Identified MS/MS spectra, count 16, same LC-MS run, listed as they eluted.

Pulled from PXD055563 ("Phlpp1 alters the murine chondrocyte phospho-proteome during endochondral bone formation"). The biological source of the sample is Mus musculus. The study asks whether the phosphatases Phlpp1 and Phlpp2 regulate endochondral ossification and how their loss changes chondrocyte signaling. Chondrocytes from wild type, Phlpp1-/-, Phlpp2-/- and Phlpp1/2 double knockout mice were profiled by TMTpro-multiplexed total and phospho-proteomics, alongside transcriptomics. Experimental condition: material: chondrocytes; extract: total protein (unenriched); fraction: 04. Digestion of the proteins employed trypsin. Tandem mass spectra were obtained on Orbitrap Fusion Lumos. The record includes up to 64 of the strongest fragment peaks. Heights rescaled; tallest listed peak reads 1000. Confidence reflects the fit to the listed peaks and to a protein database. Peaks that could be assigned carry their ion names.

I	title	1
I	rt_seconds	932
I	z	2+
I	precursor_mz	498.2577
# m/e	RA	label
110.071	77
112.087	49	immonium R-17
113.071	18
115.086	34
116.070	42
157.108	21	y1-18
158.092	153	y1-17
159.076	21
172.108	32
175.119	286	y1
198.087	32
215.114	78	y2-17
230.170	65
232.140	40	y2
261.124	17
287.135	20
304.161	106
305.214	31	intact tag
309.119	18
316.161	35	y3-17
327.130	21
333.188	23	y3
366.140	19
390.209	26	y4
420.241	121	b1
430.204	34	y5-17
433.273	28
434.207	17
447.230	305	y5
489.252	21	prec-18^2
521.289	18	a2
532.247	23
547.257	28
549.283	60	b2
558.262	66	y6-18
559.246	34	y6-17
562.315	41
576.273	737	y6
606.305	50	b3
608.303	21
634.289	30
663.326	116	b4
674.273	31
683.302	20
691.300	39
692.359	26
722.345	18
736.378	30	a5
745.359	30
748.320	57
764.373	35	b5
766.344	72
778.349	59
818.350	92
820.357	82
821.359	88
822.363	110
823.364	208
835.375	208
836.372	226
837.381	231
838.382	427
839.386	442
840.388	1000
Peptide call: [+304.2071]-DEGGTGR
Estimated probability: 99%
Close rivals: none found
Theoretical neutral mass: 994.5004 Da; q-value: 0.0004; Protein: Protein ELYS (Ahctf1, Q8CJF7); Precursor neutral mass: 994.501 Da; Order taken from the database: none

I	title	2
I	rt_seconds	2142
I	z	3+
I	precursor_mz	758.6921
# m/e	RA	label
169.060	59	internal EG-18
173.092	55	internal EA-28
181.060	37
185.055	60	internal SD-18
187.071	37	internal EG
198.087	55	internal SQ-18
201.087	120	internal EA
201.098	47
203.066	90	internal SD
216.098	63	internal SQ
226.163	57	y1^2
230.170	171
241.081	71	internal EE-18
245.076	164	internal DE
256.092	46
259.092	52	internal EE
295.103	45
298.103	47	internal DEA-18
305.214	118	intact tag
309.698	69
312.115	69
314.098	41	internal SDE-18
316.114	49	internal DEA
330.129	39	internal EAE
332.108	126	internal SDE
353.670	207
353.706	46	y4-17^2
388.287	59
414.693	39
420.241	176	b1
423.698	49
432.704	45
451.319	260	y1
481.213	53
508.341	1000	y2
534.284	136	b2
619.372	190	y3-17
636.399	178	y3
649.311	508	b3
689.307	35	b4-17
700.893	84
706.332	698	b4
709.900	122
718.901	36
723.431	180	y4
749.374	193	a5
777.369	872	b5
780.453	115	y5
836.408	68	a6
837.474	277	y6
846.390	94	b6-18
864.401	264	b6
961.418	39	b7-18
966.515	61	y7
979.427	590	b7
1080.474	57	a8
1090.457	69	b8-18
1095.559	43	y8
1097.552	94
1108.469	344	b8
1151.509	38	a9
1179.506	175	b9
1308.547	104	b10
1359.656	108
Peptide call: [+304.2071]-DNDGASDEAEEGGSQGK[+304.2071]
Estimated probability: 99%
Close rivals: none found
Theoretical neutral mass: 2273.0541 Da; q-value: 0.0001; Protein: Protein phosphatase 1B (Ppm1b, Q99NF7); Precursor neutral mass: 2273.054 Da; Order taken from the database: none

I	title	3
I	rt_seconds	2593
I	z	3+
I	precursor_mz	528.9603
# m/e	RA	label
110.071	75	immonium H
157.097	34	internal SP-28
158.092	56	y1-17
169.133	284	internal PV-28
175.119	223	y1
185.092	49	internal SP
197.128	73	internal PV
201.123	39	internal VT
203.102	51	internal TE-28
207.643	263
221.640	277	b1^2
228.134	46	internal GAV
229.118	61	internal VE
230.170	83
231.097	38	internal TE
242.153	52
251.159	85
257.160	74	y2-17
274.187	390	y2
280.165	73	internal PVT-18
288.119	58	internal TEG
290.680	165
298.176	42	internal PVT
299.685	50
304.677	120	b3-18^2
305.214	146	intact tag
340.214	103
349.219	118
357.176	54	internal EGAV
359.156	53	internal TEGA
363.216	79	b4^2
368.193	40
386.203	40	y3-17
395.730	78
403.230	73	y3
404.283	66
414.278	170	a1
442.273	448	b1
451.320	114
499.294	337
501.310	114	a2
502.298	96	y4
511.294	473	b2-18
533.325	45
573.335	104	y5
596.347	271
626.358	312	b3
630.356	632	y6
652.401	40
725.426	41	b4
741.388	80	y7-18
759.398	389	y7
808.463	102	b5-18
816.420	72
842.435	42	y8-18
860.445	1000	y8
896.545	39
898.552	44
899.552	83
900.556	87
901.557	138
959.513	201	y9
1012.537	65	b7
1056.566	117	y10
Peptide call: [+304.2071]-HSPVTEGAVEVR
Estimated probability: 99%
Close rivals: none found
Theoretical neutral mass: 1583.8592 Da; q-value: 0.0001; Protein: Lysyl oxidase homolog 4 (Loxl4, Q924C6); Precursor neutral mass: 1583.859 Da; Order taken from the database: none

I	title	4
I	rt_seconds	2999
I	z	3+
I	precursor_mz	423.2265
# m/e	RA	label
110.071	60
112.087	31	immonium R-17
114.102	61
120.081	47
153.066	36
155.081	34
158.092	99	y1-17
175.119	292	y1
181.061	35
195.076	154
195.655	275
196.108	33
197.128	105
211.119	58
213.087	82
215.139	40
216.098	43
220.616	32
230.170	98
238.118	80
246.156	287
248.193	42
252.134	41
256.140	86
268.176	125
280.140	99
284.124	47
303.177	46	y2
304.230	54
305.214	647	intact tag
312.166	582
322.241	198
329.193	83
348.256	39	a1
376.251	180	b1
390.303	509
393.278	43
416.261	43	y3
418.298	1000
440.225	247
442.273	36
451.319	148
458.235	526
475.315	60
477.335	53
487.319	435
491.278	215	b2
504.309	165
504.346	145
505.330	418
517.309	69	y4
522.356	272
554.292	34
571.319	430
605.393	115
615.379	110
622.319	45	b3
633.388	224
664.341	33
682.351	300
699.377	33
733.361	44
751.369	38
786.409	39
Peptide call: [+304.2071]-ADMETLQR
Estimated probability: 90%
Close rivals: none found
Theoretical neutral mass: 1266.6563 Da; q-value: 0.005; Protein: Threonine--tRNA ligase 1, cytoplasmic (Tars1, Q9D0R2); Precursor neutral mass: 1266.658 Da; Order taken from the database: none

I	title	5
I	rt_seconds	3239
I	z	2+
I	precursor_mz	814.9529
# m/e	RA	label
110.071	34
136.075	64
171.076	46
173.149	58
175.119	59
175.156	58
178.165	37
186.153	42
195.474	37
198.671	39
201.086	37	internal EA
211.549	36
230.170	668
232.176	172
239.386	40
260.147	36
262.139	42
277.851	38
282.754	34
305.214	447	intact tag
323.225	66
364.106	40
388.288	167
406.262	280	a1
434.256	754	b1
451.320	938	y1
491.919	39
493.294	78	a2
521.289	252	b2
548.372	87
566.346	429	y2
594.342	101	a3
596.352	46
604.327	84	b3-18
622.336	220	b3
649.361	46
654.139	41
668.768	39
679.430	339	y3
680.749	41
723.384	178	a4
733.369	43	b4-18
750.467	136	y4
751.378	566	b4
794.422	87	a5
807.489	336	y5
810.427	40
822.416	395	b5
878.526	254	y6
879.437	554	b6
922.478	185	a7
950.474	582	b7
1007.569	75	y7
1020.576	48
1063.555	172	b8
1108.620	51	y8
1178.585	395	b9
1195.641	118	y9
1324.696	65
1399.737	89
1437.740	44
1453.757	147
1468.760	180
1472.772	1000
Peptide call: [+304.2071]-ESTEAGALDK[+304.2071]
Estimated probability: 99%
Close rivals: none found
Theoretical neutral mass: 1627.8914 Da; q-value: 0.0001; Protein: Cullin-7 (Cul7, Q8VE73); Precursor neutral mass: 1627.891 Da; Order taken from the database: none

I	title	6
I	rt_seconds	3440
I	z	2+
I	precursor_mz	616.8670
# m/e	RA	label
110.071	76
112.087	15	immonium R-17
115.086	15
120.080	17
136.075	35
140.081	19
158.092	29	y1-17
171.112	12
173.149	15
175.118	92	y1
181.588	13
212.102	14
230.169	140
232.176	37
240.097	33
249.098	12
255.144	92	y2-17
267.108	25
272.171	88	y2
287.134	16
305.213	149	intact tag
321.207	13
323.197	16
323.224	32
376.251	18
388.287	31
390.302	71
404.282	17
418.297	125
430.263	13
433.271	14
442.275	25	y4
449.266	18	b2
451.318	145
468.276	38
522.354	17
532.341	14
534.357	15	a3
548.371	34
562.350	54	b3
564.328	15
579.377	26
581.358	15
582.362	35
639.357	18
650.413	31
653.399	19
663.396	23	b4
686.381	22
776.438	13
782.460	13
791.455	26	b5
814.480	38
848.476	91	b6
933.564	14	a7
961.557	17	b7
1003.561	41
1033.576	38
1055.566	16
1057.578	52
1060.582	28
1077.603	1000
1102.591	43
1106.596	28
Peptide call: [+304.2071]-GSITQGIPR
Estimated probability: 99%
Close rivals: none found
Theoretical neutral mass: 1231.7209 Da; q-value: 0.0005; Protein: Nuclear receptor corepressor 2 (Ncor2, Q9WU42); Precursor neutral mass: 1231.719 Da; Order taken from the database: G1-S2

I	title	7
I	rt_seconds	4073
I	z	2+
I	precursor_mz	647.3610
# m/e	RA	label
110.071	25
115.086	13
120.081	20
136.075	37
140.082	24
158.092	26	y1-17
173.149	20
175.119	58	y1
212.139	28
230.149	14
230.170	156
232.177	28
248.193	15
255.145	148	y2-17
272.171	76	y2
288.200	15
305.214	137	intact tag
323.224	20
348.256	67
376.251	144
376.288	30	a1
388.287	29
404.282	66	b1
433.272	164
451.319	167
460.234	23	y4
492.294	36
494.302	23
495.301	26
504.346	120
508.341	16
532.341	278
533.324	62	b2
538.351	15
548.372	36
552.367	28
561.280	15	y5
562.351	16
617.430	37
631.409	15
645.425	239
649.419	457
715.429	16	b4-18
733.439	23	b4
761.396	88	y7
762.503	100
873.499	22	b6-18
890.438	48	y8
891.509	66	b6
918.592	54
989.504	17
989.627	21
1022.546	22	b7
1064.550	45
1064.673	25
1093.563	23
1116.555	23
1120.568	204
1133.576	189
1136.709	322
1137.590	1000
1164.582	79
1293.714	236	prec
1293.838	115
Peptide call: [+304.2071]-VELSTGMPR
Estimated probability: 90%
Close rivals: none found
Theoretical neutral mass: 1292.7083 Da; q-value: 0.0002; Protein: Serine/arginine-rich splicing factor 7 (Srsf7, Q8BL97); Precursor neutral mass: 1292.707 Da; Order taken from the database: L3-S4

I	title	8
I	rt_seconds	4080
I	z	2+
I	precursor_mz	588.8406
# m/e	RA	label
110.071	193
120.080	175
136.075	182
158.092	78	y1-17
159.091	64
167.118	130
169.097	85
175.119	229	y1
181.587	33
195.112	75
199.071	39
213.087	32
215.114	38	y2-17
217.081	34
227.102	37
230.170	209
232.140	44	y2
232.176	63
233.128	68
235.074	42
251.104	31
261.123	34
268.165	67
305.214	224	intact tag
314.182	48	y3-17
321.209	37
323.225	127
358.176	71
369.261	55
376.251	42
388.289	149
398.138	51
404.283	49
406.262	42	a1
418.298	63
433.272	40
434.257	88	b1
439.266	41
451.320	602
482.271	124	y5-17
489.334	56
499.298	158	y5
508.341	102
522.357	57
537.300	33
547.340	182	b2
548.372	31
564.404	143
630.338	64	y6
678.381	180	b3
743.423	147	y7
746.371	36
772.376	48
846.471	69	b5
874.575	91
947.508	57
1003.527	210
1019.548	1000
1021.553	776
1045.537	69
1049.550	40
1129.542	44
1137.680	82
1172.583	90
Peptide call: [+304.2071]-ELMPAVGR
Estimated probability: 99%
Close rivals: none found
Theoretical neutral mass: 1175.6657 Da; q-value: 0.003; Protein: Probable E3 ubiquitin-protein ligase HERC4 (Herc4, Q6PAV2); Precursor neutral mass: 1175.667 Da; Order taken from the database: P4-A5

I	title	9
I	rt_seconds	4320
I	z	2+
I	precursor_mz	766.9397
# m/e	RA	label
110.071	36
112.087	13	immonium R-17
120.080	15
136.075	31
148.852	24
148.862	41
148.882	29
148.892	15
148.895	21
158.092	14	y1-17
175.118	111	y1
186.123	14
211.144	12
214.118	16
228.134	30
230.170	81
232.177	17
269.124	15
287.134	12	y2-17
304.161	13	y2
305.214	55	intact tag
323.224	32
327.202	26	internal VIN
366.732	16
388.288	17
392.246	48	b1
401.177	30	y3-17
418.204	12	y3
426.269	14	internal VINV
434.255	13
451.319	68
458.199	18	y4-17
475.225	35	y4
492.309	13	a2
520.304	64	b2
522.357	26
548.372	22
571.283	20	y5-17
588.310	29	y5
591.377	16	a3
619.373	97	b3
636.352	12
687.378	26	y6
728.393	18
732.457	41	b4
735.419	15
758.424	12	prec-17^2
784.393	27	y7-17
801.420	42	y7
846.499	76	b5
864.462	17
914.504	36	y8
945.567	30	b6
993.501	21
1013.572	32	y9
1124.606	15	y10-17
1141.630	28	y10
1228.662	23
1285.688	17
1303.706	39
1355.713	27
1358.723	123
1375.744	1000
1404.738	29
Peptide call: [+304.2071]-SQVINVIGNER
Estimated probability: 99%
Close rivals: none found
Theoretical neutral mass: 1531.8643 Da; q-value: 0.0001; Protein: Dedicator of cytokinesis protein 1 (Dock1, Q8BUR4); Precursor neutral mass: 1531.865 Da; Order taken from the database: none

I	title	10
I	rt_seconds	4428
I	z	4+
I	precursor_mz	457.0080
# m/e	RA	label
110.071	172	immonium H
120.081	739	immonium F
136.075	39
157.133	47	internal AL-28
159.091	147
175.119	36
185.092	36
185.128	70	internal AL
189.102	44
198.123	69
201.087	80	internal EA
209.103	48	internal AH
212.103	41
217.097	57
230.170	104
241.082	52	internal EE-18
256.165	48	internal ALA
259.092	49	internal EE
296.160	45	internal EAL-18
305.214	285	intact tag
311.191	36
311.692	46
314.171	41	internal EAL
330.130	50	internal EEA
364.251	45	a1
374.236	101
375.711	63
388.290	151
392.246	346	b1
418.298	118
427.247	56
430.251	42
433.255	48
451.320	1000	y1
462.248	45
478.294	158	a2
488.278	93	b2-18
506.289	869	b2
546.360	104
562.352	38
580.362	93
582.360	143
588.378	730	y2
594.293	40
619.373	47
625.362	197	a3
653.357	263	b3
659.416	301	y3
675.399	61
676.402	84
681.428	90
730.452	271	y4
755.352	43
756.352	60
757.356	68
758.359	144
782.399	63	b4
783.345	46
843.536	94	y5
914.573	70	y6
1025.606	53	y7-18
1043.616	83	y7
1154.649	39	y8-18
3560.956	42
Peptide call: [+304.2071]-SNFEEALAAHK[+304.2071]
Estimated probability: 99%
Close rivals: none found
Theoretical neutral mass: 1824.0027 Da; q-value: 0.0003; Protein: Protein disulfide-isomerase (P4hb, P09103); Precursor neutral mass: 1824.003 Da; Order taken from the database: none

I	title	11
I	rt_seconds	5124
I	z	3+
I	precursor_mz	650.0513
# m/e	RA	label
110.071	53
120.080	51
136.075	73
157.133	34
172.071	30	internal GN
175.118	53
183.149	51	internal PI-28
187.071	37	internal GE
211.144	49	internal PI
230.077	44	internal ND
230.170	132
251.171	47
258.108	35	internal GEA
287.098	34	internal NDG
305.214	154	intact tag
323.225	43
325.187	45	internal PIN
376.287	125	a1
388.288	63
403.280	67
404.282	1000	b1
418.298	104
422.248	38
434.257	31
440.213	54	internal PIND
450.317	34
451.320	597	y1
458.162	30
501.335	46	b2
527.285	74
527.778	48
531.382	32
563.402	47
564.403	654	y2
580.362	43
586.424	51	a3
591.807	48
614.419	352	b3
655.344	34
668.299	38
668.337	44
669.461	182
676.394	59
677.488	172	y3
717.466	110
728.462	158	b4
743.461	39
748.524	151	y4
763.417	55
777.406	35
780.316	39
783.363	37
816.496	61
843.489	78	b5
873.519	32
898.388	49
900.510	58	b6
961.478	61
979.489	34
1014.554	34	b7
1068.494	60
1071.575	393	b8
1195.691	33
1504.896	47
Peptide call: [+304.2071]-VPINDGNGEAILK[+304.2071]
Estimated probability: 99%
Close rivals: none found
Theoretical neutral mass: 1947.1286 Da; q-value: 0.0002; Protein: Complement C3 (C3, Q2UVX4); Precursor neutral mass: 1947.132 Da; Order taken from the database: none

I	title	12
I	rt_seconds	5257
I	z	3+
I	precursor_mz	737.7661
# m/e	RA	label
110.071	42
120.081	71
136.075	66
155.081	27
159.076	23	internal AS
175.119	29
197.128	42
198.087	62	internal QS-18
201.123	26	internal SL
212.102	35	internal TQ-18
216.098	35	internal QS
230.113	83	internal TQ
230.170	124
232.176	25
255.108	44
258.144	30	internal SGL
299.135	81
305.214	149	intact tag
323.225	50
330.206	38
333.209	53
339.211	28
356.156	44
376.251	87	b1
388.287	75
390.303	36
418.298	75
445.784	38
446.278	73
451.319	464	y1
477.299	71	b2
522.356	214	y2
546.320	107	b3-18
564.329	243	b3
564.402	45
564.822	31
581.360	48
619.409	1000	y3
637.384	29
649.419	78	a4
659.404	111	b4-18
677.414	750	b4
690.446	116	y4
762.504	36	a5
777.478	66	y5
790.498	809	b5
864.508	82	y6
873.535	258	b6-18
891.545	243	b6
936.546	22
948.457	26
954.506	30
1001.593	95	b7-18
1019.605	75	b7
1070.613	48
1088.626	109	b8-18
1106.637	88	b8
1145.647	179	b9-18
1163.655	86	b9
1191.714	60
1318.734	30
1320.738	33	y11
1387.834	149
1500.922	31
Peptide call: [+304.2071]-ATSLLTQSGLASSAPAK[+304.2071]
Estimated probability: 99%
Close rivals: none found
Theoretical neutral mass: 2210.2767 Da; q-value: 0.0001; Protein: Ribosomal L1 domain-containing protein 1 (Rsl1d1, Q8BVY0); Precursor neutral mass: 2210.276 Da; Order taken from the database: L10-A11

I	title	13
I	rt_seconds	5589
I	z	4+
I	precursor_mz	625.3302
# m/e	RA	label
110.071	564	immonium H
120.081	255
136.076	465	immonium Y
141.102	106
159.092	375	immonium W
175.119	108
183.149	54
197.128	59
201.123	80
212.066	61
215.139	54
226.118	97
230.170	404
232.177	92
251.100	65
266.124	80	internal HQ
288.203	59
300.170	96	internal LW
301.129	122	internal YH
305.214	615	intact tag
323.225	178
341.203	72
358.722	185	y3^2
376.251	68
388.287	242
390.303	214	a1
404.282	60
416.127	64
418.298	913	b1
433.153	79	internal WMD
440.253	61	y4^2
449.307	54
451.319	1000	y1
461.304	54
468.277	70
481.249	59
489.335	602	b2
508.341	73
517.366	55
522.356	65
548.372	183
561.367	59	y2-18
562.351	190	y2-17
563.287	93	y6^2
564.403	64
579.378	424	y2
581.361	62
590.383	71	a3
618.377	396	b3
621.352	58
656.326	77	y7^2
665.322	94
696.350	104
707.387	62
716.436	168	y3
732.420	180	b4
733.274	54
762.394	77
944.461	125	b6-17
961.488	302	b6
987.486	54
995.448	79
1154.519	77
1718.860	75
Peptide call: [+304.2071]-IAENNDLLWMDYHQK[+304.2071]
Estimated probability: 99%
Close rivals: none found
Theoretical neutral mass: 2497.2921 Da; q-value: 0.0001; Protein: Myc box-dependent-interacting protein 1 (Bin1, O08539); Precursor neutral mass: 2497.292 Da; Order taken from the database: N5-D6, M10-D11

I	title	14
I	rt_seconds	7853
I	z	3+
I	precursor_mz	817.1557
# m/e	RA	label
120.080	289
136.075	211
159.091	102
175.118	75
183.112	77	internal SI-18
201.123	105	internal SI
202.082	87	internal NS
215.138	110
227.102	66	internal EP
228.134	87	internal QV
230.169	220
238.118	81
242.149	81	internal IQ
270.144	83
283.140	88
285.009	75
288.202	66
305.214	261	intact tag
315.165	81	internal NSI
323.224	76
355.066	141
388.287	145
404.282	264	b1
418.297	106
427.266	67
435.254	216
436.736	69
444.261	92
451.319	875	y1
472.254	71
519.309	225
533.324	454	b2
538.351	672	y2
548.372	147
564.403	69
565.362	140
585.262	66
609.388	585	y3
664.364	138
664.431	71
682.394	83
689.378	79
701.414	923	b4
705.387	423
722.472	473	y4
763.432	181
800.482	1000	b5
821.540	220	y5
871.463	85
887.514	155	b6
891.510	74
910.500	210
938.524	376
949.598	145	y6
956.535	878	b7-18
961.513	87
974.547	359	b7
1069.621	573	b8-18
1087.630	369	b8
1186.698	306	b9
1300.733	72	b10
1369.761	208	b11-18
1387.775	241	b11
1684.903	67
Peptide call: [+304.2071]-VEPAVSSIVNSIQVLASK[+304.2071]
Estimated probability: 99%
Close rivals: none found
Theoretical neutral mass: 2448.4449 Da; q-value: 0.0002; Protein: Ribosome-binding protein 1 (Rrbp1, Q99PL5); Precursor neutral mass: 2448.445 Da; Order taken from the database: P3-A4

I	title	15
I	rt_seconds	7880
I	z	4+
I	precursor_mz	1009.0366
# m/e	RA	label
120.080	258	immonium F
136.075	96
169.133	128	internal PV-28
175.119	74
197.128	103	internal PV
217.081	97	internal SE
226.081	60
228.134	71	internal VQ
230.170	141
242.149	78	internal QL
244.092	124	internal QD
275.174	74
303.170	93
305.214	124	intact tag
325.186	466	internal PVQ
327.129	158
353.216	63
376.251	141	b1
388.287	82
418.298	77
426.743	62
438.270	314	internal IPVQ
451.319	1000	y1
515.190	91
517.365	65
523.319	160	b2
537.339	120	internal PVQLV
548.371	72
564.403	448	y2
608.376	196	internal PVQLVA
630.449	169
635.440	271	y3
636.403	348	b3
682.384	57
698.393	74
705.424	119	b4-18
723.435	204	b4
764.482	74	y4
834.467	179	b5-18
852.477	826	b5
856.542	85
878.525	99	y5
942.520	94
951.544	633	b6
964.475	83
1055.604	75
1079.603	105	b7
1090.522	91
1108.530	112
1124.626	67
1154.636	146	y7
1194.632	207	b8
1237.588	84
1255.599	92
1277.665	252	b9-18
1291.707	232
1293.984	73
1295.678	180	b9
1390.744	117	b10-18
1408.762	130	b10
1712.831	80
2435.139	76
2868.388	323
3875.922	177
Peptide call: [+304.2071]-AFLSEVQDTIPVQLVAVTDSQADFFENEAIK[+304.2071]
Estimated probability: 99%
Close rivals: none found
Theoretical neutral mass: 4032.1229 Da; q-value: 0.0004; Protein: Rho GTPase-activating protein 5 (Arhgap5, P97393); Precursor neutral mass: 4032.117 Da; Order taken from the database: P11-F24, F25-E26

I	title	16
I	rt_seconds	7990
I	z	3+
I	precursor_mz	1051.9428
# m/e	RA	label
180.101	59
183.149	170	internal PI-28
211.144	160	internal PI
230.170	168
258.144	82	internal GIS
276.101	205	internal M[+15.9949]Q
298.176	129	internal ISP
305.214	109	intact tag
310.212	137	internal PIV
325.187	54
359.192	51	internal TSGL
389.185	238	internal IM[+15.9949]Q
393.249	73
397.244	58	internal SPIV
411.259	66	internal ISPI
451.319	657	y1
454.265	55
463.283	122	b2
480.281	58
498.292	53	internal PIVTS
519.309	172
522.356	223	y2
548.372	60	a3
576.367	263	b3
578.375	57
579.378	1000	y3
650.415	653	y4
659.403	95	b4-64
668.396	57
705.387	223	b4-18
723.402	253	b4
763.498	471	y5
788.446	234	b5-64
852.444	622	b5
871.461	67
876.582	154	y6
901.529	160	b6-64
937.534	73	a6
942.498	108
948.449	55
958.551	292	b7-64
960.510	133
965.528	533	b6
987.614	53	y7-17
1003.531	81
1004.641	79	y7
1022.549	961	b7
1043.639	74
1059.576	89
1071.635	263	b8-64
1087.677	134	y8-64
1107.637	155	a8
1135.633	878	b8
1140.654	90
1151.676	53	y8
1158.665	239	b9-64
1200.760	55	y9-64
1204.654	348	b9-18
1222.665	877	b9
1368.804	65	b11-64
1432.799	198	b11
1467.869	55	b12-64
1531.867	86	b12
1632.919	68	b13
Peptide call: [+304.2071]-GTLM[+15.9949]ELGISPIVTSGLIM[+15.9949]QLLAGAK[+304.2071]
Estimated probability: 99%
Close rivals: none found
Theoretical neutral mass: 3152.8050 Da; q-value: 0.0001; Precursor neutral mass: 3152.807 Da; Order taken from the database: G1-T2, P10-I11, S14-I17